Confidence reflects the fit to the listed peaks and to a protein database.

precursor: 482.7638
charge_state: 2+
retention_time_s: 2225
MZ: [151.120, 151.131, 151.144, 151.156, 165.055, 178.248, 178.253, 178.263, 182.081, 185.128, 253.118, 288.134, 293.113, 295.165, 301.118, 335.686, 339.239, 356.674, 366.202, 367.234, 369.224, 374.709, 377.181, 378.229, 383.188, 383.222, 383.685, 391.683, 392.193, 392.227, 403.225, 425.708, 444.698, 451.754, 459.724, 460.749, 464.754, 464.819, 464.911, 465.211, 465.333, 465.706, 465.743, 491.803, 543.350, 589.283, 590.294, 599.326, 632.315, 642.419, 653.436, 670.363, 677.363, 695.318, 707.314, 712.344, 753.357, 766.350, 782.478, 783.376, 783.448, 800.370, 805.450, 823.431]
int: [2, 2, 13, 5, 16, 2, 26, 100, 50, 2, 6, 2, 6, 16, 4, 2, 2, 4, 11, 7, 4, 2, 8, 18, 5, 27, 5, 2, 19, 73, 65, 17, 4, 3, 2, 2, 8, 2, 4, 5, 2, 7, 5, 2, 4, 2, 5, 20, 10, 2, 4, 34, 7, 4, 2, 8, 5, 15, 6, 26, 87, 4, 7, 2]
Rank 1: GRNASIALY, 75%
Peak labels: 182.08 y1 | 295.17 y2 | 335.69 b7++ | 366.20 y3 | 383.22 b8-H2O++ | 392.23 b8++ | 599.33 b6 | 670.36 b7 | 783.45 b8
Probably mixed in: NPYSHLAY [z=2] - 253.12 y2 | 590.29 y5 | 712.34 b6 | 753.36 y6 | 783.38 b7

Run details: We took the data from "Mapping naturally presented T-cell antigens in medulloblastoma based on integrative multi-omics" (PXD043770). Material from Homo sapiens was analysed. Sample details: material: brain tumor tissue; clinical group: medulloblastoma; extract: HLA class I immunoprecipitation (W6/32). The experiment did not involve protease digestion of the sample. Tandem mass spectra were obtained on Orbitrap Fusion Lumos by means of CID fragmentation.